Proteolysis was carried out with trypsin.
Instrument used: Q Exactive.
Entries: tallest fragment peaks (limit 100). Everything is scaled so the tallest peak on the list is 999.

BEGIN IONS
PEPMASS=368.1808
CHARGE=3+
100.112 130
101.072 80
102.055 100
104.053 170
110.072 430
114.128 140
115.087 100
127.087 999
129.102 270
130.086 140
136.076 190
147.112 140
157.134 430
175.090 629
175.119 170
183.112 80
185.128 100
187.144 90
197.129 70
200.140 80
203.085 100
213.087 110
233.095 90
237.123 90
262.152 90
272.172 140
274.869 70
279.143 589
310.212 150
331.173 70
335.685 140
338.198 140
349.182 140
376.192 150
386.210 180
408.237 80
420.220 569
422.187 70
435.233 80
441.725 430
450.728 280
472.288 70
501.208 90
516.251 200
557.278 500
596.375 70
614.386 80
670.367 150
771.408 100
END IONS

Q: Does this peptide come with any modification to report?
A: No reportable modification.

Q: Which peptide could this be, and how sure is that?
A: AMETLHASSR
ID confidence: almost certain
Could also be: none

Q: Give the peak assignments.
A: {"102.055": "E immonium", "104.053": "M immonium", "110.072": "H immonium", "175.090": "a2", "175.119": "y1", "203.085": "b2", "262.152": "y2", "279.143": "y5^2", "331.173": "y3-H2O", "335.685": "y6^2", "349.182": "y3", "386.210": "y7^2", "420.220": "y4", "441.725": "y8-H2O^2", "450.728": "y8^2", "516.251": "y9^2", "557.278": "y5", "670.367": "y6", "771.408": "y7"}

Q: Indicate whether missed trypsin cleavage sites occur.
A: Zero.

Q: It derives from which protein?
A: Gamma-aminobutyric acid type B receptor subunit 2 (Gabbr2, Q80T41), residues 371 to 380.

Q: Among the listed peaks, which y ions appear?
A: y1, y2, y3, y4, y5, y6, y7, y8 and y9.